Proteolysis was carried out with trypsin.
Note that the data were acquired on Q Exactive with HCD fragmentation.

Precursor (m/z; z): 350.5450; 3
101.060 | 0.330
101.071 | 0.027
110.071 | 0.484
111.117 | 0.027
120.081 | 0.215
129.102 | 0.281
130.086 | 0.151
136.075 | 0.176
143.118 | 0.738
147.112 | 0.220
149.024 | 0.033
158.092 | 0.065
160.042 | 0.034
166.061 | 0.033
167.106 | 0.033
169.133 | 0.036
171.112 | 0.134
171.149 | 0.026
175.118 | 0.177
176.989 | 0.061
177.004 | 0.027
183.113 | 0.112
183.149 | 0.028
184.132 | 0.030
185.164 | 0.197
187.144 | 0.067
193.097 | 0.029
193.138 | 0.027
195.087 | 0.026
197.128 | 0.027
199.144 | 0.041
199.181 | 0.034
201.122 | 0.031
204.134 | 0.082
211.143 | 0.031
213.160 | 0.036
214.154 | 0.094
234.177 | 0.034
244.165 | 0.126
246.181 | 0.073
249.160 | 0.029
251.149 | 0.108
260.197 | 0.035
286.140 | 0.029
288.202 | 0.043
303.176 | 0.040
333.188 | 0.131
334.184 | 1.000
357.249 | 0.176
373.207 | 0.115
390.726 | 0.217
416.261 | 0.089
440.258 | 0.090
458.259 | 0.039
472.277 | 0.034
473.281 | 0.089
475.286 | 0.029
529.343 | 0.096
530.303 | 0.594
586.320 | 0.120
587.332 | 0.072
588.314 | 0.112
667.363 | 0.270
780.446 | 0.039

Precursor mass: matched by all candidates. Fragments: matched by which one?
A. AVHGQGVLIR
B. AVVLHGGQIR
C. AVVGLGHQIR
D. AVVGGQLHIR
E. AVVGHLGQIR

B; AVVLHGGQIR.

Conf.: 99%
Annotated peaks:
ion	m/z
y6^2	334.18
a2	143.12
y5	530.30
imm H	110.07
y6	667.36
y7^2	390.73
int(VL-CO)	185.16
y1	175.12
b2	171.11
int(LH)	251.15
y8^2	440.26
y3	416.26
y4	473.28
y1-NH3	158.09
y2	288.20
int(VV)	199.14
y7	780.45
int(VL)	213.16
imm Q	101.07
int(VV-CO)	171.15
int(HG)	195.09